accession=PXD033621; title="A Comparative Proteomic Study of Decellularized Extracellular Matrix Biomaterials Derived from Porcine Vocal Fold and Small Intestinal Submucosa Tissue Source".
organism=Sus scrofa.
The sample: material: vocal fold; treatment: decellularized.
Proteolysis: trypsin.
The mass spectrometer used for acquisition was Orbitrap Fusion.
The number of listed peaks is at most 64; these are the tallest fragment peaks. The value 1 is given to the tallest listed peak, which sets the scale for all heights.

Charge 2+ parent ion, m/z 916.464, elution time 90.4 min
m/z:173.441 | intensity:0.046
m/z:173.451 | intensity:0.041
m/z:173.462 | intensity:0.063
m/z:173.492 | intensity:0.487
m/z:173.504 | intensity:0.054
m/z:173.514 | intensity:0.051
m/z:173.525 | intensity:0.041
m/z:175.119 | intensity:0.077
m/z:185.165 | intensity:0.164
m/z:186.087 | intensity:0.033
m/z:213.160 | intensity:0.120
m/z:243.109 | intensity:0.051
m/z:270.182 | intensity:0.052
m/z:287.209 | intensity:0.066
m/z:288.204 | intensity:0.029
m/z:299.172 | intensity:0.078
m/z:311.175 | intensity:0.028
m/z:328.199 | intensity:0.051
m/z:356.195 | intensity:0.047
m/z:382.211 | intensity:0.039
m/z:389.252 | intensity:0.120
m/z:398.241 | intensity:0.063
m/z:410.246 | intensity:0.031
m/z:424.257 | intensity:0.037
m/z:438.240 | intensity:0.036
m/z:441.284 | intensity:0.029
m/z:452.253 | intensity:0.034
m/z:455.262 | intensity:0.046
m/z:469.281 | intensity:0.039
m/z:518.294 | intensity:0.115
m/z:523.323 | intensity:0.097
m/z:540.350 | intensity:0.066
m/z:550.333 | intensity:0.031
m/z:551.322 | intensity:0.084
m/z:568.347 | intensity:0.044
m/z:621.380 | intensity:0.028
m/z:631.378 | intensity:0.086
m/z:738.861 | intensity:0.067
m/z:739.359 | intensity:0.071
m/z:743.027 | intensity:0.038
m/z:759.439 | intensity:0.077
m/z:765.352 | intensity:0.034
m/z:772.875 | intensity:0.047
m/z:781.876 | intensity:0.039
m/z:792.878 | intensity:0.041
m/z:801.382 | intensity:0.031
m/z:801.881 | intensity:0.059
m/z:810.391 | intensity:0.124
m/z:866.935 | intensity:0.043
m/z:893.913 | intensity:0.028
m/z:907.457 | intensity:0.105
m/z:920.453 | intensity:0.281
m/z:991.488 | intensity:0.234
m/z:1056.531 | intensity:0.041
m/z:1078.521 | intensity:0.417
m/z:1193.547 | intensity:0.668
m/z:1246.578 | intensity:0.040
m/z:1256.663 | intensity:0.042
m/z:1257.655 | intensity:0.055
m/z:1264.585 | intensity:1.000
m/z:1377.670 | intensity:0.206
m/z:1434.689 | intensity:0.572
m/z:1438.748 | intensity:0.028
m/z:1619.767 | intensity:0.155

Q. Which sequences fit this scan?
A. VLGQGLADSAC[Carboxymethyl]QLETLR, confident

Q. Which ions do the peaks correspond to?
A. 175.119 = y1; 185.165 = a2; 186.087 = int. GQ; 213.160 = b2; 243.109 = int. GQG; 270.182 = b3; 288.204 = y2; 299.172 = int. LGQ; 356.195 = int. LGQG; 389.252 = y3; 398.241 = b4; 438.240 = b5-17; 455.262 = b5; 518.294 = y4; 540.350 = a6; 550.333 = b6-18; 551.322 = b6-17; 568.347 = b6; 631.378 = y5; 759.439 = y6; 772.875 = y14-18(2+); 781.876 = y14(2+); 801.382 = y15-18(2+); 801.881 = y15-17(2+); 810.391 = y15(2+); 866.935 = y16(2+); 907.457 = parent-18(2+); 920.453 = y7; 991.488 = y8; 1078.521 = y9; 1193.547 = y10; 1246.578 = y11-18; 1264.585 = y11; 1377.670 = y12; 1434.689 = y13; 1619.767 = y15